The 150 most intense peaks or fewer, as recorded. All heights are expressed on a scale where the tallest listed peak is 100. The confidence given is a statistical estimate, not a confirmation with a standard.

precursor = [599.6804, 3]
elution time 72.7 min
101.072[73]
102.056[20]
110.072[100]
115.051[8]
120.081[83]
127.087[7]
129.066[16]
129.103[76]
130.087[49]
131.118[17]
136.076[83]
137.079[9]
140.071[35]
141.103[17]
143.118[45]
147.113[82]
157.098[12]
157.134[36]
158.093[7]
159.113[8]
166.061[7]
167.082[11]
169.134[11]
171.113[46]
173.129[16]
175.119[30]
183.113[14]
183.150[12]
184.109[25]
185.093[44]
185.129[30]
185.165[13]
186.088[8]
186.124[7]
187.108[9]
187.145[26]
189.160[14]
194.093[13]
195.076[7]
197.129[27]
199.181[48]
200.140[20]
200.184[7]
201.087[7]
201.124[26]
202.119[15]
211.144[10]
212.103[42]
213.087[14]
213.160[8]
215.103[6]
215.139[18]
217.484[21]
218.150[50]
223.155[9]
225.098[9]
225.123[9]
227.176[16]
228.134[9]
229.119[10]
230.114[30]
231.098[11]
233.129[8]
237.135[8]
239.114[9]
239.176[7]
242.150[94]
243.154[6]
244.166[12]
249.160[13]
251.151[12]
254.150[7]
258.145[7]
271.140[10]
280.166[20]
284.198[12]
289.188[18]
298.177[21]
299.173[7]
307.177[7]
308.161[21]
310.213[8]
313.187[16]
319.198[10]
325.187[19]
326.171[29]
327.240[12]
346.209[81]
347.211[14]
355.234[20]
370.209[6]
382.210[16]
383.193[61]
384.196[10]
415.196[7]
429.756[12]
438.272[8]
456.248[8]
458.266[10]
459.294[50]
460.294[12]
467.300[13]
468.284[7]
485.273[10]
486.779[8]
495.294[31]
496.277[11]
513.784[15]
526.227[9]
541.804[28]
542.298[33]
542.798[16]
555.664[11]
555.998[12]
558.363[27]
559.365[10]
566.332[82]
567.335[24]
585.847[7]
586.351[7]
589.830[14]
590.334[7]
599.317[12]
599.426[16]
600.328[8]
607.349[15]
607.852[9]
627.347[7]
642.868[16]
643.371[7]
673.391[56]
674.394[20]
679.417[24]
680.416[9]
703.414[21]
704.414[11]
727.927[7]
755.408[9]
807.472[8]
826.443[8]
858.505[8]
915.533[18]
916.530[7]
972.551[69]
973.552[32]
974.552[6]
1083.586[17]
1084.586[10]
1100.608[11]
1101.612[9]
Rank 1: QTIGLALQGK[GG]DVLGAAK
Chance of being right: 99%
Modifications: a diglycine remnant of ubiquitin on K10; Chemical formula: C78H137N23O25; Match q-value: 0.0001; Protein match: Probable ATP-dependent RNA helicase DDX10 (DDX10, Q13206); Protein's organism: Homo sapiens; Order not fixed by the main ion series: Q1-T2, G4-L5
Peak annotations: a1 (101.07); GA internal (129.07); y1-H2O (129.10); y1-NH3 (130.09); IG-CO internal (143.12); y1 (147.11); LA-CO internal (157.13); QG-CO internal (158.09); IG internal (171.11); LA internal (185.13); VL-CO internal (185.17); QG internal (186.09); DV-CO internal (187.11); TI-CO internal (187.15); TI-H2O internal (197.13); y2-H2O (200.14); y2-NH3 (201.12); a2 (202.12); b2-H2O (212.10); b2-NH3 (213.09); VL internal (213.16); DV internal (215.10); TI internal (215.14); y2 (218.15); b2 (230.11); LQ internal (242.15); LQ internal M+1 (243.15); IGL internal (284.20); y3 (289.19); LQG internal (299.17); ALQ internal (313.19); b3-H2O (325.19); b3-NH3 (326.17); y4 (346.21); y4 M+1 (347.21); IGLA internal (355.23); ALQG internal (370.21); b4-H2O (382.21); b4-NH3 (383.19); b4-NH3 M+1 (384.20); GK[GG]D internal (415.20); y8++ (458.27); y5 (459.29); y5 M+1 (460.29); y9++ (486.78); b5-H2O (495.29); b5-NH3 (496.28); y10-H2O++ (541.80); y10-NH3++ (542.30); y10-NH3++ M+1 (542.80); y6 (558.36); y6 M+1 (559.37); b6-H2O (566.33); b6-H2O M+1 (567.34); y11++ (607.35); y11++ M+1 (607.85); y12++ (642.87); y12++ M+1 (643.37); y7 (673.39); y7 M+1 (674.39); b7-H2O (679.42); b7-H2O M+1 (680.42); y14++ (727.93); b8-H2O (807.47); y8 (915.53); y8 M+1 (916.53); y9 (972.55); y9 M+1 (973.55); y9 M+2 (974.55); y10-NH3 (1083.59); y10-NH3 M+1 (1084.59); y10 (1100.61); y10 M+1 (1101.61)

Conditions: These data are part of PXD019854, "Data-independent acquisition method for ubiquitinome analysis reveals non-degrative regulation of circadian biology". The sample comes from Homo sapiens. The sample: strain: U2OS; material: cells; treatment: MG132 (proteasome inhibitor); dose: 10 µM; time: 4 h; medium: DMEM with 10% fetal bovine serum; extract: diGly (K-ε-GG) antibody enrichment; fraction: pool P1. Digestion protease: trypsin. Setup: Q Exactive, HCD.